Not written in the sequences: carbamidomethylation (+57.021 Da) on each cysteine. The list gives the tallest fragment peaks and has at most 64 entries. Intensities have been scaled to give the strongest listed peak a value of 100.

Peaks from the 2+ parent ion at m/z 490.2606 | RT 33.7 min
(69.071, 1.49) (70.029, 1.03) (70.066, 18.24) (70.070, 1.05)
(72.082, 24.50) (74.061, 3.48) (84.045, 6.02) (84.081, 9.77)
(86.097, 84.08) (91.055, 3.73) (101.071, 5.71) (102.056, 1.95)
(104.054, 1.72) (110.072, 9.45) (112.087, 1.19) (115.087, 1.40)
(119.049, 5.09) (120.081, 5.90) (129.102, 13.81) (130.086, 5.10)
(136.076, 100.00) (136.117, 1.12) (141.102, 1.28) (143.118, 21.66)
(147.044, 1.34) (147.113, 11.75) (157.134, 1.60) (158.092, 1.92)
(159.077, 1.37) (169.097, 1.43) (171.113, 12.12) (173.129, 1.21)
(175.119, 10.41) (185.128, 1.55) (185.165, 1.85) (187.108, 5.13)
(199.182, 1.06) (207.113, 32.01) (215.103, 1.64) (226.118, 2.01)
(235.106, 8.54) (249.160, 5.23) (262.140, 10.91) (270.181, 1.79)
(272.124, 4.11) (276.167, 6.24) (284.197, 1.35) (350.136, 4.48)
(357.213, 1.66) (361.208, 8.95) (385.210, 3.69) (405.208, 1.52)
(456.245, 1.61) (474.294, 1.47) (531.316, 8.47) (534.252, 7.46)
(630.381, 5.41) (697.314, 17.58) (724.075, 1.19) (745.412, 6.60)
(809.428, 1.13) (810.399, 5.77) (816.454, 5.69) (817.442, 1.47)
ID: YADVGLVDK - near certain
Modifications: none | Elemental formula: C44H70N10O15 | Matched intensity: 73% | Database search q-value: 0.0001 | Source protein: serine--tRNA ligase (PANT1444_LOCUS15412, A0A7S0F1D6) | Species: Phaeocystis antarctica | Neutral mass: 978.507 Da | Order taken from the database: none
Peaks accounted for:
  72.082 imm. V
  84.081 imm. K-NH3
  86.097 imm. L/I
  129.102 y(1)-H2O
  130.086 y(1)-NH3
  136.076 imm. Y
  143.118 internal GL-CO
  147.113 y(1)
  171.113 internal GL
  187.108 internal DV-CO
  207.113 a(2)
  215.103 internal DV
  235.106 b(2)
  262.140 y(2)
  270.181 internal VGL
  272.124 internal DVG
  350.136 b(3)
  361.208 y(3)
  385.210 internal DVGL
  474.294 y(4)
  531.316 y(5)
  630.381 y(6)
  745.412 y(7)
  816.454 y(8)

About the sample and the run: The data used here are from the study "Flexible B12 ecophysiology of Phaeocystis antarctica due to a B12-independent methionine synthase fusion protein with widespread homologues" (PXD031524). Organism of origin: Phaeocystis antarctica. Peptides were generated by digestion with trypsin. Instrument of acquisition: Q Exactive.